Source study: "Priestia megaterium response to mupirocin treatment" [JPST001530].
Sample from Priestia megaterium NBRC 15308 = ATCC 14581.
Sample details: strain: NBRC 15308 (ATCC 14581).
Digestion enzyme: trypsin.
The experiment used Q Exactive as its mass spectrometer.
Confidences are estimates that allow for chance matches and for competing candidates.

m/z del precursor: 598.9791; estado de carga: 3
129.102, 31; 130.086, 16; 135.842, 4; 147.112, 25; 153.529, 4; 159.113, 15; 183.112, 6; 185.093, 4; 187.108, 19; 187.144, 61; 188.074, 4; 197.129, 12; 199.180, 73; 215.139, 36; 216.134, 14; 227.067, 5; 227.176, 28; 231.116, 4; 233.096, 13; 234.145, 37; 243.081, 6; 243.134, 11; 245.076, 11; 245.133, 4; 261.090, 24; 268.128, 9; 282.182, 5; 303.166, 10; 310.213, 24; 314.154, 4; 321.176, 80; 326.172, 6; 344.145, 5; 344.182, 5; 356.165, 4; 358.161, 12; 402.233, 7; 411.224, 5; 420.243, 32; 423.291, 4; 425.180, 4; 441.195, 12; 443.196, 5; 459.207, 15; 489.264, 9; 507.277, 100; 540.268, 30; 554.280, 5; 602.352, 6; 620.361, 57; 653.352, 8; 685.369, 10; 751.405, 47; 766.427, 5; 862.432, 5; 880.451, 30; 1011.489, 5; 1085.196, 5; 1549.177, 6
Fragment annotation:
m/z 147.112: y1 +K
m/z 234.145: y2 +S
m/z 321.176: y3 +S
m/z 420.243: y4 +V
m/z 507.277: y5 +S
m/z 620.361: y6 +L
m/z 751.405: y7 +M
m/z 880.451: y8 +E
m/z 1011.489: y9 +M
m/z 227.176: b2 +II
m/z 685.369: b6
m/z 129.102: y1-18
m/z 130.086: y1-17
m/z 216.134: y2-18
m/z 303.166: y3-18
m/z 402.233: y4-18
m/z 489.264: y5-18
m/z 245.133: y5-18^2
m/z 602.352: y6-18
m/z 862.432: y8-18
m/z 310.213: b3-18
m/z 423.291: b4-18
m/z 766.427: b7-18
m/z 199.180: a2
m/z 159.113: int SV-28
m/z 187.108: int SV
m/z 187.144: int IT-28
m/z 197.129: int IT-18
m/z 215.139: int IT
m/z 227.067: int ED-18
m/z 231.116: int VM
m/z 233.096: int ME-28
m/z 243.081: int ME-18
m/z 243.134: int IE
m/z 245.076: int ED
m/z 261.090: int ME
m/z 326.172: int TIE-18
m/z 344.145: int EDV
m/z 344.182: int TIE
m/z 358.161: int IED
m/z 459.207: int TIED
Best candidate: IITIEDVMEMLSVSSK (0.99)
PTMs: none; Explained intensity: 88%; Cleavages seen: 11 of 15; Protein: DNA binding, excisionase family domain protein (BG04_5924, A0A0B6B0J0); Measured neutral mass: 1793.915 Da